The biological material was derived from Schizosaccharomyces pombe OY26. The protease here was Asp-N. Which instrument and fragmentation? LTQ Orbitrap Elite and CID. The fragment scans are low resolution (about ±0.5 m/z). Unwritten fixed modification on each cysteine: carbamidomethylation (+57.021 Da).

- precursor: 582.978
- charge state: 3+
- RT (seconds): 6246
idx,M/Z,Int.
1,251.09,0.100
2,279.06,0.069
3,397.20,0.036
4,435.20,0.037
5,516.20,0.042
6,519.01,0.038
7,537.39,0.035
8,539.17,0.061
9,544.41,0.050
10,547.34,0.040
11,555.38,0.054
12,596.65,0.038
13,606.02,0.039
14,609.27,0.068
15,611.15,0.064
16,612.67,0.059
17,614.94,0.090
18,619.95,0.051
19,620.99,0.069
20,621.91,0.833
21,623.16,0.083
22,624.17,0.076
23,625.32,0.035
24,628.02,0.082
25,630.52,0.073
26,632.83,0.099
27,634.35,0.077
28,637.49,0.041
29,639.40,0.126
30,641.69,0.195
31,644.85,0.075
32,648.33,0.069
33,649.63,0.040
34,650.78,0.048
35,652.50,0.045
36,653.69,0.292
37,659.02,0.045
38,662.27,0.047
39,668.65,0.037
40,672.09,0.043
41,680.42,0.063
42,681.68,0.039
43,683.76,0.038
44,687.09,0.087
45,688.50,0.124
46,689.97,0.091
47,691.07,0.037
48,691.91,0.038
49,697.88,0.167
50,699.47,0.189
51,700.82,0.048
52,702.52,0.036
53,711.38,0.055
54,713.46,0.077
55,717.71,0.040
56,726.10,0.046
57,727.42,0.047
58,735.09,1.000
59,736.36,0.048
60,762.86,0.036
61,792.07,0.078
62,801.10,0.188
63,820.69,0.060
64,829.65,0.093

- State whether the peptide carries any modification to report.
  Negative.

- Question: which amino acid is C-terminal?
  Alanine, i.e. A.

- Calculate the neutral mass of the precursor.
  Using (m/z − 1.00728) × 3, the mass is 1745.912 Da.

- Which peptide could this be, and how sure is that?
  DYYIRPIKTVFGFGA, probability 0.99

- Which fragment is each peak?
  a2 at 251.09, b2 at 279.06, b4 at 555.38, y12^2 at 653.69, b11-18^2 at 689.97, b5 at 711.38, y13^2 at 735.09, b13^2 at 801.10, b14^2 at 829.65